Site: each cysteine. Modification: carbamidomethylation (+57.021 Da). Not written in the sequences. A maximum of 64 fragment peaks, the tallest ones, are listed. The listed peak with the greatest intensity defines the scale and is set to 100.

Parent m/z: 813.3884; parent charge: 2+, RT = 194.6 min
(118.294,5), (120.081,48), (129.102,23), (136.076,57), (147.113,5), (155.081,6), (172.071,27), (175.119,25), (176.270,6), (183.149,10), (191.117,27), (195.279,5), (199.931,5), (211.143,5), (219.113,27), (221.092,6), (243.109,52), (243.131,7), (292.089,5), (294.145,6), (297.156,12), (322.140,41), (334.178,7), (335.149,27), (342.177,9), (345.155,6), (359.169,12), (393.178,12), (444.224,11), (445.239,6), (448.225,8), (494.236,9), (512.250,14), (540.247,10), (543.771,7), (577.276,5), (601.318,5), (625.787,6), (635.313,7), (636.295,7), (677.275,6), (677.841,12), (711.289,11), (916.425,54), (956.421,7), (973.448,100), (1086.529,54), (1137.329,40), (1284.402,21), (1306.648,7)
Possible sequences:
1. AFTGYLGPNQESWR 0.99
Elemental formula: C74H104N20O22
Mass error: -0.7 ppm
Matched intensity: 64%
Cleavages seen: 7 of 13
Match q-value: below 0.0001
From protein: S-formylglutathione hydrolase (TRIADDRAFT_20067, B3RKR2)
Measured neutral mass: 1624.762 Da
Residues the ladder does not order: A1-F2, T3-Y5, P8-Q10, S12-W13
Ion assignments:
- 175.119: y1
- 448.225: y3
- 577.276: y4
- 916.425: y7
- 973.448: y8
- 1086.529: y9
- 543.771: y9²⁺
- 219.113: b2
- 540.247: b5
- 956.421: y8-NH3
- 359.169: b4-H2O
- 635.313: b6-H2O
- 191.117: a2
- 512.250: a5
- 155.081: internal-GP
- 221.092: internal-GY
- 243.109: internal-NQ
- 322.140: internal-TGY
- 334.178: internal-GYL
- 120.081: imm(F)
- 136.076: imm(Y)

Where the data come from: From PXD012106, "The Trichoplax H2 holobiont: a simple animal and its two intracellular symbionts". The sample was sourced from Trichoplax sp. H2. Sample details: material: whole animals. Peptides were produced with trypsin as the protease. Instrument: Q Exactive, HCD.